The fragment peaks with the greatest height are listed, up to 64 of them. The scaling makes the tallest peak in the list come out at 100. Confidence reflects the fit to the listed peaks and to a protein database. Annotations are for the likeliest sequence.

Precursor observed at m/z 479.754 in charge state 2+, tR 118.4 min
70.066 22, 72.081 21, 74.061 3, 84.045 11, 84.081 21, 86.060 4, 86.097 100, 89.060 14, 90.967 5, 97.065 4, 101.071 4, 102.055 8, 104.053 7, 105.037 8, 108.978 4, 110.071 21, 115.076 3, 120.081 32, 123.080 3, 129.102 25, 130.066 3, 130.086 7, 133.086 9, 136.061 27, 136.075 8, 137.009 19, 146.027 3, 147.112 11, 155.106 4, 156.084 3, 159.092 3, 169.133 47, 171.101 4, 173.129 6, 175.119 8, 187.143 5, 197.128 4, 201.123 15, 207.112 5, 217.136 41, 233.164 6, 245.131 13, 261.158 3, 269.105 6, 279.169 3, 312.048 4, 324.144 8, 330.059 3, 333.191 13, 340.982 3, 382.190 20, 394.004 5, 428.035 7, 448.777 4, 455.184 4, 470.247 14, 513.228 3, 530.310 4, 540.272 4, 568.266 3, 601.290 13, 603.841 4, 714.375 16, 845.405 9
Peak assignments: 147.112 y1 +K, 333.191 y2 +W, 470.247 y3 +H, 601.290 y4 +M, 714.375 y5 +I, 245.131 b2 +LM, 129.102 y1-H2O, 130.086 y1-NH3, 217.136 a2, 382.190 internal-IMH, 455.184 internal-MHW, 513.228 internal-MIMH, 568.266 internal-IMHW, 84.081 immonium K-NH3, 86.097 immonium L/I, 104.053 immonium M, 110.071 immonium H, 159.092 immonium W
Ranked matches:
1) LMIMHWK: 0.99
Calculated mass: 957.4929 Da
Share of listed intensity explained: 47%
Bond coverage: 5 of 6
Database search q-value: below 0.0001
Residues the ladder does not order: L1-M2

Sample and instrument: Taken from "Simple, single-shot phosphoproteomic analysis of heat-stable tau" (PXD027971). Species listed for the study: Macaca mulatta and Rattus norvegicus. Experimental condition: material: dorsolateral prefrontal cortex; time: 25.3 years of age; age group: aged; extract: heat-stable fraction, total lysate (unenriched). The digesting enzyme was trypsin. The instrument in this experiment was Q Exactive.